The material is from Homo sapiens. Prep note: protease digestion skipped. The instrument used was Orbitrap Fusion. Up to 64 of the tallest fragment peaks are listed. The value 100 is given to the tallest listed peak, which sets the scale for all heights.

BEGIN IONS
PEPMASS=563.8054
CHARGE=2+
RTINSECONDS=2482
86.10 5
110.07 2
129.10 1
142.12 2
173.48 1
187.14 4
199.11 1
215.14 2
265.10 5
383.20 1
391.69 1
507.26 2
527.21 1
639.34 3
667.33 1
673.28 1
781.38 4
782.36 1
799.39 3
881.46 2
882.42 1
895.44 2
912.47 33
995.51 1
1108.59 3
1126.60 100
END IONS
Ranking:
#1 LTPERFHNL, probability 99%
Elemental formula: C51H79N15O14
Calculated mass: 1125.5931 Da
Precursor mass error: +2.8 ppm
Cleavages seen: 5 of 8
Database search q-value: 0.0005
Protein's organism: Homo sapiens
Neutral mass: 1125.596 Da
Interpreted peaks:
  86.10 Imm-L/I
  110.07 Imm-H
  187.14 a2+
  215.14 b2+
  383.20 y3+
  507.26 y8++
  667.33 internal-PERFH
  781.38 internal-PERFHN
  881.46 b7+
  895.44 y7-NH3+
  912.47 y7+
  995.51 b8+
  1126.60 parent+